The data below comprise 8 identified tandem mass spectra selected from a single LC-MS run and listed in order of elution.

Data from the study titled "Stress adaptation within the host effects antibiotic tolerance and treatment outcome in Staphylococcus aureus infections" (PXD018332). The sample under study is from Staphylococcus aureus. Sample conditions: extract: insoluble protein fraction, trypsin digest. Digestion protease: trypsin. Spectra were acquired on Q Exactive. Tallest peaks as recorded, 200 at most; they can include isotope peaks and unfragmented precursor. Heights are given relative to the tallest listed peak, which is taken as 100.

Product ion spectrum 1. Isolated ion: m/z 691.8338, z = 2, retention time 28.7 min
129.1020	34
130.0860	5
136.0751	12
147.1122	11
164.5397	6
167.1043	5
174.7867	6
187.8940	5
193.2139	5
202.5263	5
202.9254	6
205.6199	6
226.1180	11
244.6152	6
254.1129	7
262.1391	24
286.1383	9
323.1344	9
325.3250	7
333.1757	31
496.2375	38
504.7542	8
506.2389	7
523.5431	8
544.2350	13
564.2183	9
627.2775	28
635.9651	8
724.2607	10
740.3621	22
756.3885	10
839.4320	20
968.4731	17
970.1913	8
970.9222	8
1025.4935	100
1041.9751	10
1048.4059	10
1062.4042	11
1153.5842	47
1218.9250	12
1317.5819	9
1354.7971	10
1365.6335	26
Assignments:
mz,ion
147.11,y1
262.14,y2
333.18,y3
496.24,y4
627.28,y5
740.36,y6
839.43,y7
968.47,y8
1025.49,y9
1153.58,y10
544.24,b5
756.39,b7
129.10,y1-H2O
130.09,y1-NH3
286.14,GEV internal
136.08,immonium Y
ID: NDKGEVIMYADK, very high
Formula: C59H95N15O21S; Bonds covered: 10 of 11; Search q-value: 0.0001; Precursor neutral mass: 1381.653 Da; Residues whose order the peaks leave open: N1-D2

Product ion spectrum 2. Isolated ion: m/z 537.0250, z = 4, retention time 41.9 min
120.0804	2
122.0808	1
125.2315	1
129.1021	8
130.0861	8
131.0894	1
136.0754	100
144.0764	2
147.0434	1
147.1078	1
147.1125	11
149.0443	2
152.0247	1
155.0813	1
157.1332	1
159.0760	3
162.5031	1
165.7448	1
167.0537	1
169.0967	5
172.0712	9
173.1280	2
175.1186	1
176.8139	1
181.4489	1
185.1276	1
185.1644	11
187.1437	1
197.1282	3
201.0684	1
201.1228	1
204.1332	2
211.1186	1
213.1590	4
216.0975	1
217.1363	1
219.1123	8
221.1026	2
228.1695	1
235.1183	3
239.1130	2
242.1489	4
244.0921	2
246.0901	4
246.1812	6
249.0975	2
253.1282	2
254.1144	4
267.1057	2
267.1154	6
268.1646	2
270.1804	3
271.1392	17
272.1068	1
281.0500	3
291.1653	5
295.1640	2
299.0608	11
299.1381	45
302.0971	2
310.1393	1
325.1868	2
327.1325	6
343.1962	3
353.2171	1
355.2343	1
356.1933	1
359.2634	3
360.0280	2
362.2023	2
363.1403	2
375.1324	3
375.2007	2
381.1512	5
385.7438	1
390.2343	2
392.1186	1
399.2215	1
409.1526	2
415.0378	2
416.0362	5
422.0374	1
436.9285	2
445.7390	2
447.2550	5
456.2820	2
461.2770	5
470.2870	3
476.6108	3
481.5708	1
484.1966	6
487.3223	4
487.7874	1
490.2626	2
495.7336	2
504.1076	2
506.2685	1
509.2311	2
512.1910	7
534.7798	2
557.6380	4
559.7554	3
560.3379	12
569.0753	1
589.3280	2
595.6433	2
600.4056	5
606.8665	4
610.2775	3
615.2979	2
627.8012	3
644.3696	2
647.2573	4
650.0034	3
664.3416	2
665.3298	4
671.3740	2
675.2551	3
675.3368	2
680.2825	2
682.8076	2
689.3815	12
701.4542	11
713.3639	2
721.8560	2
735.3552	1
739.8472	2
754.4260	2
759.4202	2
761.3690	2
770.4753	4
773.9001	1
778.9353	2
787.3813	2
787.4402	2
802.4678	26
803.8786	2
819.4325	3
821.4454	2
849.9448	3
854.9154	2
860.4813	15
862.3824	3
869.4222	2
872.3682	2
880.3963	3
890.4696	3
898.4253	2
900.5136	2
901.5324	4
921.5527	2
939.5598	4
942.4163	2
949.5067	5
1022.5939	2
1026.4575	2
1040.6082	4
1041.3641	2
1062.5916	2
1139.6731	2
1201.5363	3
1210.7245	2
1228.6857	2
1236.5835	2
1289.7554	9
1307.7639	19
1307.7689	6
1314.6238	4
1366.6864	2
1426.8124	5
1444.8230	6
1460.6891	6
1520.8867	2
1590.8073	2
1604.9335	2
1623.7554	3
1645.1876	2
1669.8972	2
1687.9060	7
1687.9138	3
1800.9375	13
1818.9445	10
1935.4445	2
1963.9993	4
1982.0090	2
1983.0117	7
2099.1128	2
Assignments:
mz,ion
147.11,y1
246.18,y2
359.26,y3
487.32,y4
600.41,y5
701.45,y6
939.56,y8
470.29,y8²⁺
1040.61,y9
1139.67,y10
1210.72,y11
1307.77,y12
1444.82,y13
787.44,y14²⁺
1687.91,y15
1818.94,y16
1982.01,y17
327.13,b2
129.10,y1-H2O
130.09,y1-NH3
228.17,y2-H2O
921.55,y8-H2O
461.28,y8-H2O²⁺
1022.59,y9-H2O
1289.76,y12-H2O
1426.81,y13-H2O
1669.90,y15-H2O
1800.94,y16-H2O
1964.00,y17-H2O
299.14,a2
169.10,PA internal
173.13,VT-CO internal
201.12,VT internal
211.12,TH-CO internal
216.10,NE-CO internal
221.10,TH-H2O internal
235.12,HP internal
239.11,TH internal
242.15,IQ internal
244.09,NE internal
246.09,MN internal
249.10,EH-H2O internal
267.11,EH internal
268.16,PAV internal
325.19,TIQ-H2O internal
343.20,TIQ internal
355.23,IQL internal
363.14,NEH-H2O internal
375.13,MNE internal
381.15,NEH internal
409.15,YMN internal
456.28,TIQL internal
506.27,PAVTH internal
512.19,MNEH internal
136.08,immonium Y
131.09,y1-NH3 13C
ID: YYMNEHPAVTHTTIQLVK, very high
Formula: C97H149N25O28S; Bonds covered: 16 of 17; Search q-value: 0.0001; Precursor neutral mass: 2144.071 Da; Residues whose order the peaks leave open: H11-T12
Probable second peptide in the scan: VIGLTGGIASGK [z=2] - y2 204.13, b2 213.16, b3 270.18, y3 291.17, y4 362.20, y7 589.33, y10 860.48

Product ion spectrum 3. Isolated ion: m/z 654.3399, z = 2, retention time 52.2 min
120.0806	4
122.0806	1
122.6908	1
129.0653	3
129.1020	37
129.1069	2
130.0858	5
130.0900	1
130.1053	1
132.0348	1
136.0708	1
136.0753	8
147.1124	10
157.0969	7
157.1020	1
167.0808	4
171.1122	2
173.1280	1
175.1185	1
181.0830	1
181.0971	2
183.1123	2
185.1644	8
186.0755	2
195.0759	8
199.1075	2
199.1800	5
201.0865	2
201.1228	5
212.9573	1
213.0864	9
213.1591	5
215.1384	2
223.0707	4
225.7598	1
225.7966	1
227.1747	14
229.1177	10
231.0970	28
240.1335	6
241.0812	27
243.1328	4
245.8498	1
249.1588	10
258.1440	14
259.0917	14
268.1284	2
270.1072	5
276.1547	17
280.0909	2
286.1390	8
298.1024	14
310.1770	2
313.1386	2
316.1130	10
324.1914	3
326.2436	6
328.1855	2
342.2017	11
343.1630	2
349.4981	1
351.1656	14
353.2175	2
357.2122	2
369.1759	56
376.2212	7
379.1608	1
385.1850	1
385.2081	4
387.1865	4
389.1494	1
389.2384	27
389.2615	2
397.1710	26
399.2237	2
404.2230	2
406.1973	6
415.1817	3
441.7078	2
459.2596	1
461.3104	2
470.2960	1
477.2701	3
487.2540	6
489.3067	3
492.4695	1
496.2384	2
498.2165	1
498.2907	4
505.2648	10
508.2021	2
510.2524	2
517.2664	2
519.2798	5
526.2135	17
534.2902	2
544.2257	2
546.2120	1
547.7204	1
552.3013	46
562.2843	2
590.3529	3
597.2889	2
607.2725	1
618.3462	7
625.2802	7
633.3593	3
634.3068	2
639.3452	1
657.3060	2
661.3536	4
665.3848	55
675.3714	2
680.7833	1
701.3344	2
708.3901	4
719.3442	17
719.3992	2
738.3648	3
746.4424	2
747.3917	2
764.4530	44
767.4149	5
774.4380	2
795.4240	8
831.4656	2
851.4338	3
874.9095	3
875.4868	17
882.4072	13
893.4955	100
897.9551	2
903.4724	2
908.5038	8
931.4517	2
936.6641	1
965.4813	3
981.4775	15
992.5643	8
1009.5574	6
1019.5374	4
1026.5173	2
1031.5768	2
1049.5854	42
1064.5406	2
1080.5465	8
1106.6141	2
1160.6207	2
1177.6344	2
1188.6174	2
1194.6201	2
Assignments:
mz,ion
147.11,y1
276.15,y2
389.24,y3
552.30,y4
665.38,y5
764.45,y6
893.50,y7
992.56,y8
1049.59,y9
259.09,b2
316.11,b3
415.18,b4
544.23,b5
129.10,y1-H2O
130.09,y1-NH3
258.14,y2-H2O
534.29,y4-H2O
324.19,y5-H2O²⁺
746.44,y6-H2O
875.49,y7-H2O
1031.58,y9-H2O
1160.62,y10-H2O
241.08,b2-H2O
298.10,b3-H2O
397.17,b4-H2O
526.21,b5-H2O
625.28,b6-H2O
738.36,b7-H2O
231.10,a2
387.19,a4
157.10,GV internal
185.16,VL-CO internal
201.12,VE-CO internal
213.16,VL internal
215.14,LE-CO internal
229.12,VE internal
243.13,LE internal
268.13,EGV-H2O internal
286.14,EGV internal
310.18,VEV-H2O internal
328.19,VEV internal
342.20,EVL internal
376.22,VLY internal
385.21,GVEV internal
406.20,YLE internal
489.31,VLYL internal
505.26,EVLY internal
519.28,LYLE internal
136.08,immonium Y
ID: EEGVEVLYLEK, very high
Formula: C59H94N12O21; Bonds covered: 9 of 10; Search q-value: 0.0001; Precursor neutral mass: 1306.665 Da; Residues whose order the peaks leave open: none

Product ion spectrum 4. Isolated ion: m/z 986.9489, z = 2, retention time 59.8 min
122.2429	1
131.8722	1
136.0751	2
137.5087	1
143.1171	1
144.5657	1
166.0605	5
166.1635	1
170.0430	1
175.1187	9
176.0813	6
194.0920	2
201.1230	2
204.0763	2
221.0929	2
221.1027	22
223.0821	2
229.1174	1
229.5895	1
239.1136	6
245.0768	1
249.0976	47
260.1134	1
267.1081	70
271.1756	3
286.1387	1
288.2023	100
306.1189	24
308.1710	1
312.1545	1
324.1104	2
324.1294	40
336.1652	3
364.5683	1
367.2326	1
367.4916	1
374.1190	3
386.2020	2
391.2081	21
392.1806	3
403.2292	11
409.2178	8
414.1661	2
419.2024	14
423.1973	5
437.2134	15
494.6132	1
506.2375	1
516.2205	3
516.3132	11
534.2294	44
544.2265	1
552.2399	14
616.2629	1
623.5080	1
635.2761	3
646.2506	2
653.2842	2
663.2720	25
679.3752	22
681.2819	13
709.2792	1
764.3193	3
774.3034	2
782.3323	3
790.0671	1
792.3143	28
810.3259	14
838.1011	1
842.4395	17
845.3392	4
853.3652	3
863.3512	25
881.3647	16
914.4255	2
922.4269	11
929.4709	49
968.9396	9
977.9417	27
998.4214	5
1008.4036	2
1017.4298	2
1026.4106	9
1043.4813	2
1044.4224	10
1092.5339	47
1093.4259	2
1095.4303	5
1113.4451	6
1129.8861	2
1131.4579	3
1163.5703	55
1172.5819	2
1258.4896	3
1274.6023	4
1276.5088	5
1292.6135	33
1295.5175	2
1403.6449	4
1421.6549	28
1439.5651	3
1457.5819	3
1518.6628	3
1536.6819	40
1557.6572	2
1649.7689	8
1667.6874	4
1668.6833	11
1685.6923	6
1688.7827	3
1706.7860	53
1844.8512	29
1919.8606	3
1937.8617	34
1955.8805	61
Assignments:
mz,ion
175.12,y1
288.20,y2
403.23,y3
516.31,y4
679.38,y5
842.44,y6
929.47,y7
1092.53,y8
1163.57,y9
1292.61,y10
1421.65,y11
1536.68,y12
1649.77,y13
1706.79,y14
922.43,y15²⁺
267.11,b2
324.13,b3
437.21,b4
552.24,b5
681.28,b6
810.33,b7
881.36,b8
1044.42,b9
1131.46,b10
1457.58,b12
1685.69,b14
271.18,y2-NH3
386.20,y3-NH3
1274.60,y10-H2O
1403.64,y11-H2O
1518.66,y12-H2O
1688.78,y14-H2O
249.10,b2-H2O
306.12,b3-H2O
419.20,b4-H2O
534.23,b5-H2O
663.27,b6-H2O
792.31,b7-H2O
863.35,b8-H2O
1026.41,b9-H2O
1113.45,b10-H2O
1276.51,b11-H2O
1439.57,b12-H2O
1667.69,b14-H2O
239.11,a2
409.22,a4
653.28,a6
782.33,a7
853.37,a8
977.94,prec-H2O²⁺
201.12,LD-CO internal
229.12,LD internal
245.08,DE internal
286.14,GLD internal
308.17,HGL internal
374.12,DEE internal
392.18,YLD internal
414.17,YSY internal
423.20,HGLD internal
136.08,immonium Y
ID: EHGLDEEAYSYYLDLR, very high
Formula: C88H125N21O31; Bonds covered: 15 of 15; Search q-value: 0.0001; Precursor neutral mass: 1971.883 Da; Residues whose order the peaks leave open: none

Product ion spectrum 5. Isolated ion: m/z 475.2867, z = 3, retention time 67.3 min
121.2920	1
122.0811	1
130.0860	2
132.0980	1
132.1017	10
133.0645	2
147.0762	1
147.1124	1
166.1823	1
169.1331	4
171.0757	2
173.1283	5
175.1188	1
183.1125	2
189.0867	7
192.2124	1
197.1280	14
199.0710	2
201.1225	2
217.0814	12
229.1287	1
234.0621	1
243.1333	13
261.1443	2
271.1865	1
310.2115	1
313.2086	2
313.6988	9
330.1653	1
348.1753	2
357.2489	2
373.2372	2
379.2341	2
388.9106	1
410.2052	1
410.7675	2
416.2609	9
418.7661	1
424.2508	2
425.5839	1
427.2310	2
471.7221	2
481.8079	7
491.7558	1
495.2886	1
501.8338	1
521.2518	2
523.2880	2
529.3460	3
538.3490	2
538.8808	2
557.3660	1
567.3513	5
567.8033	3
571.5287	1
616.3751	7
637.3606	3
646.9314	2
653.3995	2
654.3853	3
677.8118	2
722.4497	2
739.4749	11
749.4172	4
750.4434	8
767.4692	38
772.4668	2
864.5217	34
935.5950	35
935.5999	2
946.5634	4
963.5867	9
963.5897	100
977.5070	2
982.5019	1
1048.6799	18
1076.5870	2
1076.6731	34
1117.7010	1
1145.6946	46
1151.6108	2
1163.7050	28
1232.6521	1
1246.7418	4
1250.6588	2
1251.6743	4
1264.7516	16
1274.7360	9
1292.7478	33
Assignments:
mz,ion
132.10,y1
261.14,y2
348.18,y3
313.21,b2
654.39,b5
767.47,b6
864.52,b7
963.59,b8
1076.67,b9
1163.71,b10
1292.75,b11
243.13,y2-H2O
330.17,y3-H2O
523.29,b4-H2O
637.36,b5-NH3
750.44,b6-NH3
424.25,b7-NH3²⁺
946.56,b8-NH3
1145.69,b10-H2O
1274.74,b11-H2O
739.47,a6
935.60,a8
1048.68,a9
1264.75,a11
169.13,PV-CO internal
173.13,IS-CO internal
183.11,IS-H2O internal
189.09,SE-CO internal
197.13,PV internal
199.07,SE-H2O internal
201.12,IS internal
217.08,SE internal
310.21,IPV internal
ID: RRPMIIPVISEI, very high
Formula: C64H114N18O16S; Bonds covered: 8 of 11; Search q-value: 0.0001; Precursor neutral mass: 1422.838 Da; Residues whose order the peaks leave open: P3-I5

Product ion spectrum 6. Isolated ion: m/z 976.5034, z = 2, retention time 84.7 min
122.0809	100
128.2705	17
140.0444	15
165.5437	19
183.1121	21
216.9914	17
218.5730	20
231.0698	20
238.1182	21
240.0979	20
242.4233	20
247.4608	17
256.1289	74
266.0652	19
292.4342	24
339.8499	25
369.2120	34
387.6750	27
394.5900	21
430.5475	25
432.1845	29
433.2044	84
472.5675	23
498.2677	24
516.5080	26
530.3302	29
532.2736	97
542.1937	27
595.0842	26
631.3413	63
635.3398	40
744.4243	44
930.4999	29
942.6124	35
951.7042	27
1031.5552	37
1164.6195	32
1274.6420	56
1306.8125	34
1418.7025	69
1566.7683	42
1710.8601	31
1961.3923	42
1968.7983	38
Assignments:
mz,ion
433.20,y4
532.27,y5
631.34,y6
744.42,y7
930.50,y8
1031.56,y9
1274.64,y11
1418.70,y13
256.13,b3-H2O
369.21,b4-H2O
432.18,SGWT internal
ID: ATTLFGSGWTWLVVNDGK, high
Formula: C91H134N22O26; Bonds covered: 8 of 17; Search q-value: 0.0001; Precursor neutral mass: 1950.992 Da; Residues whose order the peaks leave open: A1-F5, G6-S7, G8-W9, N15-K18

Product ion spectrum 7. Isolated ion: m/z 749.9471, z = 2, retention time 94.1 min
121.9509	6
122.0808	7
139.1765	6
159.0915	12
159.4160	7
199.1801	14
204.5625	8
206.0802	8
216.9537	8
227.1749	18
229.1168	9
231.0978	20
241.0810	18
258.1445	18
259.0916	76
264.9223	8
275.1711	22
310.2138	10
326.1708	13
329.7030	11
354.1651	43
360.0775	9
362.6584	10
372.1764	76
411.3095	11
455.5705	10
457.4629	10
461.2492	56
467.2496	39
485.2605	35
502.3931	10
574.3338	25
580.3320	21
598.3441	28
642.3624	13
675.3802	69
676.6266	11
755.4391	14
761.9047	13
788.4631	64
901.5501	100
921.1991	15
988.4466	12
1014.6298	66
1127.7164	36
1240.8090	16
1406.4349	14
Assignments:
mz,ion
275.17,y2
461.25,y3
574.33,y4
675.38,y5
788.46,y6
901.55,y7
1014.63,y8
1127.72,y9
1240.81,y10
259.09,b2
372.18,b3
485.26,b4
598.34,b5
258.14,y2-NH3
241.08,b2-H2O
354.17,b3-H2O
467.25,b4-H2O
580.33,b5-H2O
231.10,a2
199.18,IL-CO internal
227.17,IL internal
159.09,immonium W
ID: EEILILLTLWQK, very high
Formula: C72H119N15O19; Bonds covered: 9 of 11; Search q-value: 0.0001; Precursor neutral mass: 1497.880 Da; Residues whose order the peaks leave open: Q11-K12

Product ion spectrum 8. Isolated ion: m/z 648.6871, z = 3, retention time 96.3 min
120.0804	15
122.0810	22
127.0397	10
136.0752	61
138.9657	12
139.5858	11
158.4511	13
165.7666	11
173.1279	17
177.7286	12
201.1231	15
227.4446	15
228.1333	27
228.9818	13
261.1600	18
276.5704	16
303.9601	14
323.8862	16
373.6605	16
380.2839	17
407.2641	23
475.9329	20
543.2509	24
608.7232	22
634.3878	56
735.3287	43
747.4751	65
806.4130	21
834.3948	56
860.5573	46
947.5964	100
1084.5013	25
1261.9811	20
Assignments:
mz,ion
407.26,y3
634.39,y5
747.48,y6
860.56,y7
947.60,y8
735.33,b6
834.39,b7
1084.50,b9
173.13,SL-CO internal
201.12,SL internal
228.13,LN internal
261.16,IF internal
120.08,immonium F
136.08,immonium Y
ID: SQFKDEVYSLLNIFLK, high
Formula: C92H142N20O26; Bonds covered: 7 of 15; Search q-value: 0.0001; Precursor neutral mass: 1943.039 Da; Residues whose order the peaks leave open: S1-E6, N12-I13, F14-K16